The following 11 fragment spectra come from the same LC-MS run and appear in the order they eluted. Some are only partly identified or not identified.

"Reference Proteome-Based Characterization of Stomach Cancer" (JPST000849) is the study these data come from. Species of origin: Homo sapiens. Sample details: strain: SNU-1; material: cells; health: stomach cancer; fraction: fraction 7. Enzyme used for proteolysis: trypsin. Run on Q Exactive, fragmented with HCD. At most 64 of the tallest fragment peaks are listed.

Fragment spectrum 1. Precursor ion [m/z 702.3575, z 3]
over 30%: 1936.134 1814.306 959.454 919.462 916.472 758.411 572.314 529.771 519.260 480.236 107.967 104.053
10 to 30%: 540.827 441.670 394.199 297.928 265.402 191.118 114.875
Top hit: SHLVHGSSPGVMGTSVATSASK[+8.0142]
Match probability: 0.60
Close rivals: something else (confidence 0.40)
Peaks accounted for:
y6	572.314
y8	758.411
y10	916.472
b10	959.454
b10^2+	480.236
b11^2+	529.771
b8-H2O^2+	394.199
immonium M	104.053

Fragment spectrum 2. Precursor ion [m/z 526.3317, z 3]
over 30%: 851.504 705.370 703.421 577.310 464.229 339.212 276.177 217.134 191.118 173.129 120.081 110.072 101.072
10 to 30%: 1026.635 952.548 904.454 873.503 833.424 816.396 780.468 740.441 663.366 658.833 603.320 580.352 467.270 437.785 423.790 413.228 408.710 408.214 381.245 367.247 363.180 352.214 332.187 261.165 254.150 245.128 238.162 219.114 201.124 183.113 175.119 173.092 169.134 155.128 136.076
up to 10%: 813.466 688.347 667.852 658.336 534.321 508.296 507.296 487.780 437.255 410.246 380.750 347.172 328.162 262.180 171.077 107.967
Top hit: R[+6.0201]R[+6.0201]PEPIIPVTQPR[+6.0201]
Match probability: 0.30
Close rivals: something else (confidence 0.70)
Peaks accounted for:
y4	507.296
y4^2+	254.150
y6	703.421
y6^2+	352.214
y9	1026.635
b4^2+	276.177
b6^2+	381.245
b7^2+	437.785
y2-NH3	261.165
b4-NH3	534.321
immonium Q	101.072

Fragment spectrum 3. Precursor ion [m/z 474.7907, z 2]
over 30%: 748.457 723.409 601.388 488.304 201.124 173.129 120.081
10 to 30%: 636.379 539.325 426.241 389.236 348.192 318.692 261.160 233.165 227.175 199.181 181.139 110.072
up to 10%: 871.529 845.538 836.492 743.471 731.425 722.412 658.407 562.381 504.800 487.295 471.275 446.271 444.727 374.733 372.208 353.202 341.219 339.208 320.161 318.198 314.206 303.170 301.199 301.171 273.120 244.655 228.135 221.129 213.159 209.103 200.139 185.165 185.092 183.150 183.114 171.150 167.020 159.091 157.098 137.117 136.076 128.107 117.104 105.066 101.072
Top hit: SIFLVAHR[+6.0201]
Match probability: 0.99
Modified residues: a heavy SILAC label on R8 | Theoretical neutral mass: 947.5648 Da | Protein match: Signal peptidase complex subunit 2 (SPCS2, Q15005) | Position in protein: 138-145 | Organism: Homo sapiens | Stretches of unproven order: S1-I2
Peaks accounted for:
y1	181.139
y2	318.198
y3	389.236
y4	488.304
y4^2+	244.655
y5	601.388
y5^2+	301.199
y6	748.457
y6^2+	374.733
b2	201.124
b3	348.192
y2-NH3	301.171
y3-NH3	372.208
y4-NH3	471.275
y6-NH3	731.425
b2-H2O	183.114
a2	173.129
int LV-CO	185.165
int AH	209.103
int LV	213.159
int IF-CO	233.165
int IF	261.160
immonium H	110.072
immonium F	120.081

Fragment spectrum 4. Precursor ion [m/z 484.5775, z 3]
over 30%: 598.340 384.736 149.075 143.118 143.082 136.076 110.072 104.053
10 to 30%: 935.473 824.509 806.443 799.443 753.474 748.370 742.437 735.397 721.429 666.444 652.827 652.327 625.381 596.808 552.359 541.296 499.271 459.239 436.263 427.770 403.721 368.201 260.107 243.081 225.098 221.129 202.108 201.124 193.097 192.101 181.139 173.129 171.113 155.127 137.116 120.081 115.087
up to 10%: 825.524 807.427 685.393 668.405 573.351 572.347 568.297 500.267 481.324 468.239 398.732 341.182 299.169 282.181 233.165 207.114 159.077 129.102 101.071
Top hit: MQGSLEAHVNGFR[+6.0201]
Match probability: 0.99
Modified residues: a heavy SILAC label on R13 | Theoretical neutral mass: 1450.7083 Da | Protein match: FACT complex subunit SPT16 (SUPT16H, Q9Y5B9) | Position in protein: 676-688 | Organism: Homo sapiens | Stretches of unproven order: M1-Q2, S4-L5, N10-F12
Peaks accounted for:
y1	181.139
y4	499.271
y5	598.340
y6	735.397
y6^2+	368.201
y7	806.443
y7^2+	403.721
y8	935.473
y8^2+	468.239
y10^2+	568.297
y11^2+	596.808
b2	260.107
y8-H2O^2+	459.239
y12-NH3^2+	652.327
b2-NH3	243.081
immonium Q	101.071
immonium M	104.053
immonium H	110.072
immonium F	120.081
y12-NH3^2+ 13C	652.827

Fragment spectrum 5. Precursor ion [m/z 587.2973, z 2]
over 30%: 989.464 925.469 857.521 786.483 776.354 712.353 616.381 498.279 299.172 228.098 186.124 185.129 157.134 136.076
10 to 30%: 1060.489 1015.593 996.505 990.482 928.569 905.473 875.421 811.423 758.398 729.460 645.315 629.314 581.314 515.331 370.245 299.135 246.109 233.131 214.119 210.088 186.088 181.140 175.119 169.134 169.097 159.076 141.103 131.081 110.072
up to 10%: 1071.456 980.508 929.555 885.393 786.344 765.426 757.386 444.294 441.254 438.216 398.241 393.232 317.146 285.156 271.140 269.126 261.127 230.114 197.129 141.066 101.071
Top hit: LANVMM[+15.9949]GPYR[+6.0201]
Match probability: 0.55
Close rivals: LANVM[+15.9949]MGPYR[+6.0201] (confidence 0.45)
Too few site-determining ions to place the modification firmly.
Protein match: Vinculin (VCL, P18206) | Position in protein: 529-538 | Organism: Homo sapiens
Peaks accounted for, taking the likeliest candidate:
y1	181.140
y3	441.254
y4	498.279
y5	645.315
y6	776.354
y7	875.421
y7^2+	438.216
y8	989.464
b2	185.129
b3	299.172
b4	398.241
y5-CH4SO	581.314
y6-CH4SO	712.353
y7-CH4SO	811.423
y8-CH4SO	925.469
y9-CH4SO	996.505
a2	157.134
a4	370.245
int ANV	285.156
immonium Y	136.076

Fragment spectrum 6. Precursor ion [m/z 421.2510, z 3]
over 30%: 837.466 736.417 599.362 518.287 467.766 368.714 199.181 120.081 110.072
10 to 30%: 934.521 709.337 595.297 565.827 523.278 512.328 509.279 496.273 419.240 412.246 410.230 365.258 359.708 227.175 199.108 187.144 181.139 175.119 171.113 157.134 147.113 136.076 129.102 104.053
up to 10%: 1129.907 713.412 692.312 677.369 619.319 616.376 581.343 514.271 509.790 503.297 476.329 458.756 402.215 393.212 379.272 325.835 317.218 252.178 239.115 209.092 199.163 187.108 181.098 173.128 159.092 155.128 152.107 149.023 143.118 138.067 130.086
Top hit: LLTPTHSFLAR[+6.0201]
Match probability: 0.99
Modified residues: a heavy SILAC label on R11 | Theoretical neutral mass: 1260.7286 Da | Protein match: Ensconsin (MAP7, Q14244) | Position in protein: 229-239 | Organism: Homo sapiens | Stretches of unproven order: none
Peaks accounted for:
y1	181.139
y2	252.178
y3	365.258
y4	512.328
y5	599.362
y6	736.417
y6^2+	368.714
y7	837.466
y7^2+	419.240
y8	934.521
y8^2+	467.766
y9^2+	518.287
b2	227.175
y5-H2O	581.343
y6-H2O^2+	359.708
y7-H2O^2+	410.230
y8-H2O^2+	458.756
y9-H2O^2+	509.279
y10-H2O^2+	565.827
a2	199.181
int TP-CO	171.113
int TP-H2O	181.098
int TP	199.108
int TH	239.115
immonium H	110.072
immonium F	120.081

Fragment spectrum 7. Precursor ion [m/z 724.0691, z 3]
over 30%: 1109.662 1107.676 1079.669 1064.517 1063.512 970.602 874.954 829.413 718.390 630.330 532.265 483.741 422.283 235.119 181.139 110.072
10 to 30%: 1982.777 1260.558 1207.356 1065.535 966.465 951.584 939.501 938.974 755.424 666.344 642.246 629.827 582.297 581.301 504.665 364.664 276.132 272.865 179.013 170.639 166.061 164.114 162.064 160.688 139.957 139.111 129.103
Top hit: LSALR[+6.0201]PIVNHPHYEDAGLR[+6.0201]
Match probability: 0.90
Modified residues: a heavy SILAC label on R5 and a heavy SILAC label on R19 | Theoretical neutral mass: 2169.1846 Da | Protein match: Protein C-mannosyl-transferase DPY19L1 (DPY19L1, Q2PZI1) | Position in protein: 564-582 | Organism: Homo sapiens | Stretches of unproven order: L1-N9, E14-D15, A16-G17
Peaks accounted for:
y1	181.139
y4	422.283
y6	666.344
y7	829.413
y8	966.465
y8^2+	483.741
y9	1063.512
y9^2+	532.265
b9	970.602
b10	1107.676
b15^2+	874.954
b17^2+	938.974
y1-NH3	164.114
a10	1079.669
p-NH3^3+	718.390
int HP	235.119
int PHYED	642.246
immonium H	110.072
y9 13C	1064.517

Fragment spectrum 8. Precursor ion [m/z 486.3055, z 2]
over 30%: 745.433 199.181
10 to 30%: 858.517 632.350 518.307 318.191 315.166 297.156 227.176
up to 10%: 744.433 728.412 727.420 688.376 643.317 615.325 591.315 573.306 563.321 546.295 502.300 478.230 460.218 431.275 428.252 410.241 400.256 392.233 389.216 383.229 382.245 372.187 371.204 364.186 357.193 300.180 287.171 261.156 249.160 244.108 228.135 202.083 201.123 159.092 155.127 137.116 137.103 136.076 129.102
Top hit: LIINSLYK[+8.0142]
Match probability: 0.99
Modified residues: a heavy SILAC label on K8 | Theoretical neutral mass: 970.5943 Da | Protein match: Endoplasmin (HSP90B1, P14625) | Position in protein: 88-95 | Organism: Homo sapiens | Stretches of unproven order: none
Peaks accounted for:
y1	155.127
y2	318.191
y3	431.275
y4	518.307
y5	632.350
y6	745.433
y7	858.517
b2	227.176
y1-H2O	137.116
y2-H2O	300.180
y5-NH3	615.325
y6-H2O	727.420
y6-NH3	728.412
a2	199.181
int SL	201.123
int NS	202.083
int IN	228.135
int INS-H2O	297.156
int INS	315.166
int SLY	364.186
int IINS	428.252
int NSLY	478.230
immonium Y	136.076

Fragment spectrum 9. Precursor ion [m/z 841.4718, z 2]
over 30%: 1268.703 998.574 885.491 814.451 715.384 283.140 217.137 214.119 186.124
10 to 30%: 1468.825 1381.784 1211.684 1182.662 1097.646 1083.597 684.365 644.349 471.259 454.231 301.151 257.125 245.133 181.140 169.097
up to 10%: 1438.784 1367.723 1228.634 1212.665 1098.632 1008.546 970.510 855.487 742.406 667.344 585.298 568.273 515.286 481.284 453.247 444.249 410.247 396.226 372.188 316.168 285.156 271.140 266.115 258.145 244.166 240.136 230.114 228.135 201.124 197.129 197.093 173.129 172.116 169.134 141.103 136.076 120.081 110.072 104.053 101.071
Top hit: NVSLGNVLAVAYATQR[+6.0201]
Match probability: 0.99
Modified residues: a heavy SILAC label on R16 | Theoretical neutral mass: 1680.9254 Da | Protein match: Dipeptidyl peptidase 3 (DPP3, Q9NY33) | Position in protein: 406-421 | Organism: Homo sapiens | Stretches of unproven order: N1-V2, T14-Q15
Peaks accounted for:
y1	181.140
y3	410.247
y4	481.284
y5	644.349
y6	715.384
y7	814.451
y8	885.491
y9	998.574
y10	1097.646
y11	1211.684
y12	1268.703
y13	1381.784
y14	1468.825
b2	214.119
b3	301.151
b5	471.259
b6	585.298
b7	684.365
b2-NH3	197.093
b3-H2O	283.140
b4-H2O	396.226
b5-H2O	453.247
b5-NH3	454.231
b6-NH3	568.273
b7-NH3	667.344
a2	186.124
int SL-CO	173.129
int SL	201.124
int TQ	230.114
int SLG-H2O	240.136
int SLG	258.145
int GNV	271.140
int LGN	285.156
int SLGN	372.188
immonium Q	101.071
immonium Y	136.076

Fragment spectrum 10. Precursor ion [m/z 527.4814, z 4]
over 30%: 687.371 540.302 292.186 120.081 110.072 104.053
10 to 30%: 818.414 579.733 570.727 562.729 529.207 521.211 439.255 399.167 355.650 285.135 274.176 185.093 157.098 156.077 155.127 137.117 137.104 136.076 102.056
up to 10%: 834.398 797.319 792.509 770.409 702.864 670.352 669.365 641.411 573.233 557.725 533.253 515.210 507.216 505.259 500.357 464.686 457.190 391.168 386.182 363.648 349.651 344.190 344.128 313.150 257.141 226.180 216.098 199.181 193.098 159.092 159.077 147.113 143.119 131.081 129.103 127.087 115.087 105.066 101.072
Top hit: PSQMEHAM[+15.9949]ETMMFTFHK[+8.0142]
Match probability: 0.65
Close rivals: PSQM[+15.9949]EHAMETMMFTFHK[+8.0142] (confidence 0.30)
Too few site-determining ions to place the modification firmly.
Protein match: Protein S100-A10 (S100A10, P60903) | Position in protein: 2-18 | Organism: Homo sapiens
Peaks accounted for, taking the likeliest candidate:
y1	155.127
y2	292.186
y3	439.255
y4	540.302
y5	687.371
y5^2+	344.190
y6	818.414
b2	185.093
b3	313.150
b5	573.233
b6^2+	355.650
b7^2+	391.168
b8^2+	464.686
b9^2+	529.207
b10^2+	579.733
y1-H2O	137.117
y2-H2O	274.176
y5-H2O	669.365
b10-H2O^2+	570.727
a2	157.098
int SQ	216.098
int FH-CO	257.141
int FH	285.135
int TFH	386.182
int FTFH	533.253
immonium Q	101.072
immonium E	102.056
immonium M	104.053
immonium H	110.072
immonium F	120.081

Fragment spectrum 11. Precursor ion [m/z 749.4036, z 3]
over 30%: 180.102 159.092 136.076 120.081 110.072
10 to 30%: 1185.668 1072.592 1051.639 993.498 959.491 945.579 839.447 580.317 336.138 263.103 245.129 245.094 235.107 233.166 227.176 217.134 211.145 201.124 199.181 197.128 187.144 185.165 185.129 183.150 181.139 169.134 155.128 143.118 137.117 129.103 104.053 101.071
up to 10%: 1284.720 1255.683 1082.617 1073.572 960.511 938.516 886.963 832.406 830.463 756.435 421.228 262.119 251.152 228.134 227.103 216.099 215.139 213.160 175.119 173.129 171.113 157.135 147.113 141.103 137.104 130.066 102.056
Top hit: FDVNTSAVQVLIEHIGNLDR[+6.0201]
Match probability: 0.90
Modified residues: a heavy SILAC label on R20 | Theoretical neutral mass: 2245.1798 Da | Protein match: Clathrin heavy chain 1 (CLTC, Q00610) | Position in protein: 1075-1094 | Organism: Homo sapiens | Stretches of unproven order: F1-D2, V3-A7, V8-Q9, H14-I15, G16-D19
Peaks accounted for:
y1	181.139
y5	580.317
y7	830.463
y8	959.491
y9	1072.592
y10	1185.668
y11	1284.720
y13^2+	756.435
b2	263.103
b2-H2O	245.094
a2	235.107
immonium Q	101.071
immonium E	102.056
immonium H	110.072
immonium F	120.081